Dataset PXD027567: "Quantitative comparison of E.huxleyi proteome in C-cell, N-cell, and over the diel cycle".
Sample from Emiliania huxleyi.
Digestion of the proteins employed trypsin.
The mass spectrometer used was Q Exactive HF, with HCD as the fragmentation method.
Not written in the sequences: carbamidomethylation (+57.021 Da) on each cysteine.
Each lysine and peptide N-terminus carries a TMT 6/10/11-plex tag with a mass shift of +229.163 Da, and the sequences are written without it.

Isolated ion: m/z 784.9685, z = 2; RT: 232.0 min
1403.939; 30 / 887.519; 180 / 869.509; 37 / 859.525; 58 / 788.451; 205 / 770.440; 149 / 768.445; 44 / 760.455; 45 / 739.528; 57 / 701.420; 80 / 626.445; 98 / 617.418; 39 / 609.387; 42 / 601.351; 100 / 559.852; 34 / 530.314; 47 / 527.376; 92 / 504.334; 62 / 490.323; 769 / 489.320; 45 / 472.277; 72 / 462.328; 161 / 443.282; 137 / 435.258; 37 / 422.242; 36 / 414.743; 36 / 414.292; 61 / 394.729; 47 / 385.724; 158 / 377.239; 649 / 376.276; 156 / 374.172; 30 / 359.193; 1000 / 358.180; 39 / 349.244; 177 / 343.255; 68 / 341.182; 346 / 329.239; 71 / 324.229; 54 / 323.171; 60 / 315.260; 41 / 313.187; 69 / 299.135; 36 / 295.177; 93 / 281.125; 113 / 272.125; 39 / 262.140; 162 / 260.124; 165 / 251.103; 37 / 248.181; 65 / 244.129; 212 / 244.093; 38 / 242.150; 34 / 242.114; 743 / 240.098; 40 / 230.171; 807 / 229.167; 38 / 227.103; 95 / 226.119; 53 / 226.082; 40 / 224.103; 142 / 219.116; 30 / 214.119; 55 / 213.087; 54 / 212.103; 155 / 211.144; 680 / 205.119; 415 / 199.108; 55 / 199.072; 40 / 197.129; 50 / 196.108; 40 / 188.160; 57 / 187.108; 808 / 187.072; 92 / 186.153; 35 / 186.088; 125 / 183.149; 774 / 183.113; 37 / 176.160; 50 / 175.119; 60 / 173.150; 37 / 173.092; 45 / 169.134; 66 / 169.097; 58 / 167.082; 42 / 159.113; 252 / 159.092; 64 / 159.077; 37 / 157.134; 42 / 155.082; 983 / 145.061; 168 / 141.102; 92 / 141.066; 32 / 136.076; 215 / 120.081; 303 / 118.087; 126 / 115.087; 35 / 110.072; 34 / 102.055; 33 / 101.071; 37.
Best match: FIPNSVPLLPGSV
How sure: 99%
Modifications: only the fixed ones
Formula: C72[13C]4H122N15[15N]O19
Monoisotopic mass: 1567.9177 Da
Bond coverage: 10 of 12
Observed mass: 1567.922 Da
Specificity: one end was not made by the enzyme
Order not shown by the fragments: P3-N4, P7-L8
Fragment ions: 118.087 (y1), 120.081 (F immonium), 187.108 (y2-H2O), 205.119 (y2), 224.103 (int. PGS-H2O), 230.171 (whole tag), 242.114 (int. PGS), 244.129 (y3-H2O), 262.140 (y3), 281.125 (int. PNS-H2O), 299.135 (int. PNS), 324.229 (int. PLL), 341.182 (y4-H2O), 349.244 (a1), 359.193 (y4), 377.239 (b1), 462.328 (a2), 472.277 (y5), 490.323 (b2), 701.420 (b4), 760.455 (a5), 770.440 (b5-H2O), 788.451 (b5), 859.525 (a6), 869.509 (b6-H2O), 887.519 (b6)